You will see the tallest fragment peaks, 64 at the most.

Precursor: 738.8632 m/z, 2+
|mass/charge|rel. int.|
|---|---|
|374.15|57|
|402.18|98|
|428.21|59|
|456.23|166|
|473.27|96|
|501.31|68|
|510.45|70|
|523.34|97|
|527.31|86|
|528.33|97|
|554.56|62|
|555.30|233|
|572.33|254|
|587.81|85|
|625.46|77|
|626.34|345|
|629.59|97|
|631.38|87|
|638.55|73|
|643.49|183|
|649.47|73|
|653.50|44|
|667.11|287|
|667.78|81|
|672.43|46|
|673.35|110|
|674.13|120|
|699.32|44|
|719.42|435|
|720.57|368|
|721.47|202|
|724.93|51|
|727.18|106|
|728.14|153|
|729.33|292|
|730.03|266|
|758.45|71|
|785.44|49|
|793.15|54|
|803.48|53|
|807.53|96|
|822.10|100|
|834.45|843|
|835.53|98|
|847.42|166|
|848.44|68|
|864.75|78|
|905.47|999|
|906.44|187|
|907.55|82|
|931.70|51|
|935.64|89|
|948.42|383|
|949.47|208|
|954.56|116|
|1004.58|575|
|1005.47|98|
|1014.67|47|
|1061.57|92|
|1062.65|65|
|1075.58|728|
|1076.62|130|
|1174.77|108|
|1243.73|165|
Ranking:
1. GNMVAVADPVTGMSK [99%]
Molecular formula: C61H105N17O21S2
Theoretical neutral mass: 1475.7112 Da
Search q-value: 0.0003
Neutral mass: 1475.712 Da
Residues the ladder does not order: G1-N2, P9-V10, T11-M13, S14-K15
Ions assigned: 374.15 -> a4; 402.18 -> b4; 456.23 -> b5-NH3; 473.27 -> b5; 523.34 -> y5; 555.30 -> b6-NH3; 572.33 -> b6; 587.81 -> y12++; 625.46 -> b7-H2O; 626.34 -> b7-NH3; 643.49 -> b7; 653.50 -> y13++; 719.42 -> y7; 730.03 -> precursor-H2O++; 758.45 -> b8; 834.45 -> y8; 835.53 -> y8 iso1; 905.47 -> y9; 906.44 -> y9 iso1; 954.56 -> b10; 1004.58 -> y10; 1005.47 -> y10 iso1; 1075.58 -> y11; 1076.62 -> y11 iso1; 1174.77 -> y12; 1243.73 -> b13

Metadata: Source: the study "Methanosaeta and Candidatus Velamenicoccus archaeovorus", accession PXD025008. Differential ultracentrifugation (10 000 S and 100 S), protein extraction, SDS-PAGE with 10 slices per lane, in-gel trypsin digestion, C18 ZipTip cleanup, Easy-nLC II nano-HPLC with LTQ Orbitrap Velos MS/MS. Experimental condition: run type: fraction series; organism: Methanosaeta and Candidatus Velamenicoccus archaeovorus (enrichment culture); material: cells; medium: methanogenic medium with limonene as carbon source; fraction: gel slice 10. Cleavage enzyme: trypsin. Fragmentation: CID; instrument: LTQ Orbitrap Velos. Fragment m/z values are accurate only to about 0.5.